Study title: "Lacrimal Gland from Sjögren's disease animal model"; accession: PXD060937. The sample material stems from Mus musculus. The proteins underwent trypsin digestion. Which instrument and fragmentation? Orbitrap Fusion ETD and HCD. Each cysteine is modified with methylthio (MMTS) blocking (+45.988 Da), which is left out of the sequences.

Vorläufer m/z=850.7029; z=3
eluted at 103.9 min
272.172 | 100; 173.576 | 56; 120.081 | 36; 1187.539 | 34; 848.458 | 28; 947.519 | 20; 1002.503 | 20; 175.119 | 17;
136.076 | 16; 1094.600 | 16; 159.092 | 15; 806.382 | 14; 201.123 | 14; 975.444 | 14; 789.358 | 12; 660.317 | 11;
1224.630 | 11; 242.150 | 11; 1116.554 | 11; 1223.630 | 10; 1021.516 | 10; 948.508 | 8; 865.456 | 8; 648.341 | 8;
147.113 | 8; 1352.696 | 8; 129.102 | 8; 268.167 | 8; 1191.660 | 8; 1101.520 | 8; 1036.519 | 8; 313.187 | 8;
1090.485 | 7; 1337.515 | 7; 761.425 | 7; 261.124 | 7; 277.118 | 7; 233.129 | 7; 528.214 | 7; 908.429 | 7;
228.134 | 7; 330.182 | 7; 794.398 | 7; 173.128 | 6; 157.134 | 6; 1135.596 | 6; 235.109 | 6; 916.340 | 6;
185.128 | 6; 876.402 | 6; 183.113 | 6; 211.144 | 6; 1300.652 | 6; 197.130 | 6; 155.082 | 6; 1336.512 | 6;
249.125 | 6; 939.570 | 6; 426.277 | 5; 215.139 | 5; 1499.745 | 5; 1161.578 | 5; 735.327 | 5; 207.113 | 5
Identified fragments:
175.119: y1
272.172: y2
660.317: y5
789.358: y6
975.444: y7
1336.512: y10
185.128: b2
242.150: b3
313.187: b4
426.277: b5
876.402: b9
1101.520: b12
157.134: a2
268.167: internal-PGL
528.214: internal-PDWE
159.092: W immonium
1337.515: y10 isotope
Plausible peptides:
* ALGALVDSCAPGLCPDWESWDPR, probability 99%
Molecular formula: C110H164N28O34S4; Calculated mass: 2549.0848 Da; Share of listed intensity explained: 32%; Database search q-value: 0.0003; Source protein: Filamin-B (Flnb, Q80X90); Location: 170-192; Species: Mus musculus; Measured neutral mass: 2549.087 Da